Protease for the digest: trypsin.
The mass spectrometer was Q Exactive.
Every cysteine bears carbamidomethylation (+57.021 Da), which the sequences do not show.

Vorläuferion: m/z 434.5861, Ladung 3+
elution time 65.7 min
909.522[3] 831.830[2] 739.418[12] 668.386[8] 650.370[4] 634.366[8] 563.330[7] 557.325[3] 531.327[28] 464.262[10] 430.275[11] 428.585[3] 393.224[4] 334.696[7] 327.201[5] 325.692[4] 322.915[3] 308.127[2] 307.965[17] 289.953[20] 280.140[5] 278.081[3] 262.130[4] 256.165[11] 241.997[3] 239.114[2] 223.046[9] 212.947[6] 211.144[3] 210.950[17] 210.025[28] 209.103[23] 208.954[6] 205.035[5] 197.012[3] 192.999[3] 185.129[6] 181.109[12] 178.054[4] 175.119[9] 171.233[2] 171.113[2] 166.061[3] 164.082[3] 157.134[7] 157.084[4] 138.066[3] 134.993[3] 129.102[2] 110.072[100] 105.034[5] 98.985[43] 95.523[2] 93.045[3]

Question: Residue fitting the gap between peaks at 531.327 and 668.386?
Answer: The observed gap, 137.059, agrees with the residue mass of histidine (H), 137.059.

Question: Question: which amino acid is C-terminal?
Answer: Arginine, written R.

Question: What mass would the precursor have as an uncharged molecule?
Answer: 1300.736 Da, calculated as (m/z − 1.00728) × 3.

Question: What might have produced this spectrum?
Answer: HAALAVAHTAALR
Estimated confidence: very high

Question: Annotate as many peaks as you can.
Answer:
* 110.072 = immonium H
* 531.327 = y5
* 209.103 = b2
* 739.418 = y7
* 181.109 = a2
* 430.275 = y4
* 256.165 = internal AAL
* 464.262 = b5
* 175.119 = y1
* 668.386 = y6
* 634.366 = b7
* 157.134 = internal AL-CO
* 334.696 = y6 2+
* 563.330 = b6
* 185.129 = internal AL
* 280.140 = b3
* 327.201 = internal AALA
* 393.224 = b4
* 325.692 = y6-H2O 2+
* 262.130 = b3-H2O
* 650.370 = y6-H2O
* 428.585 = p-H2O 3+
* 909.522 = y9
* 171.113 = internal AV
* 239.114 = internal HT

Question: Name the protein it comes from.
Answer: Uncharacterized protein (CHLRE_04g217904v5, A0A2K3DTE5), residues 270 to 282.

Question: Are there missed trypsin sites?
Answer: No missed sites.

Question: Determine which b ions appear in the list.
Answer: b2, b3, b4, b5, b6 and b7.

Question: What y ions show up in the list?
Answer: y1, y4, y5, y6, y7 and y9.